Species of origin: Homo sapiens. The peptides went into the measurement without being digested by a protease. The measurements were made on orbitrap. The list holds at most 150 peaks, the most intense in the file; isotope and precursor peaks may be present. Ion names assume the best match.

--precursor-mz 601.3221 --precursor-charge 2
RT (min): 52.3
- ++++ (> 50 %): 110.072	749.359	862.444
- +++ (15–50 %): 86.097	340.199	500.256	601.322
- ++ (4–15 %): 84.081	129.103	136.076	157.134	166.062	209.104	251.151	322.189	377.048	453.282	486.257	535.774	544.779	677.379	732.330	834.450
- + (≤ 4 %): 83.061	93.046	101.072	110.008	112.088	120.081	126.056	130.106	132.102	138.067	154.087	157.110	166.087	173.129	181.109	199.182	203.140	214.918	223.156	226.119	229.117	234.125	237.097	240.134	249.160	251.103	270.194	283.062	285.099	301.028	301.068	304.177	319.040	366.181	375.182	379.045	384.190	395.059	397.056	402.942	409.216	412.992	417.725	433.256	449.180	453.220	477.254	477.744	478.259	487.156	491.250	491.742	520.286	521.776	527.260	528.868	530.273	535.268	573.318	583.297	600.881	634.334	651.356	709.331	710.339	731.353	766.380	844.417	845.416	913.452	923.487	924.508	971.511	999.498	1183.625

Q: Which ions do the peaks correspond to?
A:
| m/z | ion |
|---|---|
| 132.102 | y1 |
| 203.140 | y2 |
| 340.199 | y3 |
| 453.282 | y4 |
| 270.194 | b2 |
| 433.256 | b3 |
| 520.286 | b4 |
| 634.334 | b5 |
| 749.359 | b6 |
| 375.182 | b6^2 |
| 862.444 | b7 |
| 999.498 | b8 |
| 500.256 | b8^2 |
| 535.774 | b9^2 |
| 322.189 | y3-H2O |
| 731.353 | b6-H2O |
| 732.330 | b6-NH3 |
| 366.181 | b6-H2O^2 |
| 845.416 | b7-NH3 |
| 491.250 | b8-H2O^2 |
| 491.742 | b8-NH3^2 |
| 527.260 | b9-NH3^2 |
| 834.450 | a7 |
| 971.511 | a8 |
| 601.322 | p^2 |
| 181.109 | internal-HA-CO |
| 209.104 | internal-HA |
| 223.156 | internal-IH-CO |
| 229.117 | internal-DI |
| 251.103 | internal-YS |
| 251.151 | internal-IH |
| 86.097 | immonium L/I |
| 110.072 | immonium H |
| 112.088 | immonium R-NH3 |
| 136.076 | immonium Y |

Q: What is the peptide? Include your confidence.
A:
#1 RLYSNDIHAI (99%)

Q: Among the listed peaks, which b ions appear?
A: b2, b3, b4, b5, b6, b7, b8 and b9.

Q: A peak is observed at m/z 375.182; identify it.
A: The peak at m/z 375.182 is assigned to b6^2, which represents the first 6 residues (RLYSND), charge 2+.

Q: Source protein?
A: DNA-directed RNA polymerase I subunit RPA1 (POLR1A, O95602), residues 1599 to 1608.